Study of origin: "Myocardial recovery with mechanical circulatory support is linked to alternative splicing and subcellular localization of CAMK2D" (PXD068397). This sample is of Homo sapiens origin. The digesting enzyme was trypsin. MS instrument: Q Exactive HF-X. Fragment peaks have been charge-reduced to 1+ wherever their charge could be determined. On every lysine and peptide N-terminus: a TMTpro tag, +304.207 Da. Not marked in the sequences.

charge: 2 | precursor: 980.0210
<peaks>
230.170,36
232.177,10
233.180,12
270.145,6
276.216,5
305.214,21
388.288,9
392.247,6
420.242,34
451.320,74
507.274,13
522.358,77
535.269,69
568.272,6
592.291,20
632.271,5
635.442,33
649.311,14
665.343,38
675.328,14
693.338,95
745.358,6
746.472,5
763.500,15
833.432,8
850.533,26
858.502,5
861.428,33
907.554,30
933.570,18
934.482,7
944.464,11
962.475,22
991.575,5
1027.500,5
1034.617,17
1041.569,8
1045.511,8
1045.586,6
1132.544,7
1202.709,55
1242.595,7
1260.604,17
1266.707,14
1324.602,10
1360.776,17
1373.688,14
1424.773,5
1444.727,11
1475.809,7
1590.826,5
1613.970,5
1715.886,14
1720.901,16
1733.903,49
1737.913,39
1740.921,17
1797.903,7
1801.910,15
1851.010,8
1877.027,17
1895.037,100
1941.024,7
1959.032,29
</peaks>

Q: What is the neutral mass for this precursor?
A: 1958.027 Da, found by subtracting 1.00728 from the m/z and multiplying the difference by 2.

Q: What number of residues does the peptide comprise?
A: It has 13 residues.

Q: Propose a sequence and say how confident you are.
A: DDGTPATM(+15.99)SQIAK (0.99)

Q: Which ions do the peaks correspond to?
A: 270.145 = TPA internal, 305.214 = whole tag, 392.247 = a1, 420.242 = b1, 451.320 = y1, 507.274 = a2, 522.358 = y2, 535.269 = b2, 592.291 = b3, 632.271 = PATM(+15.99)SQ internal, 635.442 = y3, 665.343 = a4, 675.328 = b4-18, 693.338 = b4, 746.472 = y4-17, 763.500 = y4, 833.432 = a6, 850.533 = y5, 861.428 = b6, 933.570 = y6-64, 934.482 = a7, 944.464 = b7-18, 962.475 = b7, 1034.617 = y7-64, 1045.511 = b8-64, 1132.544 = b9-64, 1202.709 = y9-64, 1260.604 = b10-64, 1266.707 = y9, 1324.602 = b10, 1360.776 = y11-64, 1373.688 = b11-64, 1424.773 = y11, 1444.727 = b12-64, 1475.809 = y12-64, 1959.032 = precursor

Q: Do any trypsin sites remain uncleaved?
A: No missed sites.

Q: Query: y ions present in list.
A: y1, y2, y3, y4, y5, y9 and y11.

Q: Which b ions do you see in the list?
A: b1, b2, b3, b4, b6, b7 and b10.